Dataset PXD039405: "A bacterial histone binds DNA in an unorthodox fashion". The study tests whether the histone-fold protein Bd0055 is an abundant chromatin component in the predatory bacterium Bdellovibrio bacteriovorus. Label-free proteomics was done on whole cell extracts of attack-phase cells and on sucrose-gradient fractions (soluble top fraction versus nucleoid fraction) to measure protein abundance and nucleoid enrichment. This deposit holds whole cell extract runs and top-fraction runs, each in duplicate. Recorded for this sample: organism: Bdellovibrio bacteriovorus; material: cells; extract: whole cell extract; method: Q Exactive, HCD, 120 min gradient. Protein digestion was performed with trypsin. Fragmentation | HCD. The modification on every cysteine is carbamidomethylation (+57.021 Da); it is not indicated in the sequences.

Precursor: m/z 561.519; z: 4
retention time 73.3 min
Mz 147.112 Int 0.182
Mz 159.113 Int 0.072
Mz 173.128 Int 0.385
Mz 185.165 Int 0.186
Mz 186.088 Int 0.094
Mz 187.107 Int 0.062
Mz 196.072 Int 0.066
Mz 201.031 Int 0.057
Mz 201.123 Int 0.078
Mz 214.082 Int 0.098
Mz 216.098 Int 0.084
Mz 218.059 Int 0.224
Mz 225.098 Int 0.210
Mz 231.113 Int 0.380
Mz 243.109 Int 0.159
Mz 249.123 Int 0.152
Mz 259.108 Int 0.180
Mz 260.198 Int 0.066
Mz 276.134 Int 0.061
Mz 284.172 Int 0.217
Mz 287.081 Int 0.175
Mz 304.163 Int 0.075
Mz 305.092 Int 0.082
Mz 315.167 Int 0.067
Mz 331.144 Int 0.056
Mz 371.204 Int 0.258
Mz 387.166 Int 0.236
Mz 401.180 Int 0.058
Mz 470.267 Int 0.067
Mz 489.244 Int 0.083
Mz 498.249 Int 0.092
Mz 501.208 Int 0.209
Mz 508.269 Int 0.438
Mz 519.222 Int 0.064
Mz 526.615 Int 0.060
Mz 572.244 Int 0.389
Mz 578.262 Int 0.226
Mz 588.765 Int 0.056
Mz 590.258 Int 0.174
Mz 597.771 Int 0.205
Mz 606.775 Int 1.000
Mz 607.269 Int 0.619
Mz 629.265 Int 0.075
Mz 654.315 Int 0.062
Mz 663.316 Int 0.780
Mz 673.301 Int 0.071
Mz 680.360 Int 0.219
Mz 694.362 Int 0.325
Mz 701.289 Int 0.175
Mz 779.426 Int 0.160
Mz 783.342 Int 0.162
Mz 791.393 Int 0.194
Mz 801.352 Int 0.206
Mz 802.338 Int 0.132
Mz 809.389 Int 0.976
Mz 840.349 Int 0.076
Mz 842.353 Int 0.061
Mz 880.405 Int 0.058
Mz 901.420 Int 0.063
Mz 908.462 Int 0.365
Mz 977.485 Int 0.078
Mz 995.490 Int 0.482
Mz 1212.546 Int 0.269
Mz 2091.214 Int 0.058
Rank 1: EFQNAGATVIGCSVDSVHSHK (0.99)
Chemical formula: C94H147N29O33S
Calculated monoisotopic mass: 2242.0437 Da
Bond coverage: 13 of 20
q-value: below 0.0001
Source protein: Thioredoxin peroxidase (Bd3525, Q6MHL7)
Position in protein: 61-81
Taxon: Bdellovibrio bacteriovorus
Peak assignments:
147.112 y1
159.113 internal-SV-CO
173.128 internal-TV-CO
186.088 internal-NA
187.107 internal-SV
201.123 internal-TV
218.059 internal-GC
225.098 internal-HS
243.109 internal-QN
249.123 a2
259.108 b2-H2O
276.134 internal-FQ
284.172 y2
287.081 internal-GCS-H2O
305.092 internal-GCS
331.144 internal-IGC
371.204 y3
387.166 b3-H2O
489.244 y9-H2O++
498.249 y9++
501.208 b4-H2O
508.269 y4
519.222 b4
572.244 b5-H2O
578.262 y10++
590.258 b5
597.771 y11-H2O++
606.775 y11++
629.265 b6-H2O
654.315 y12-H2O++
663.316 y12++
694.362 y6
701.289 b7-NH3
801.352 b8-H2O
802.338 b8-NH3
809.389 y7
908.462 y8
977.485 y9-H2O
995.490 y9
1212.546 y11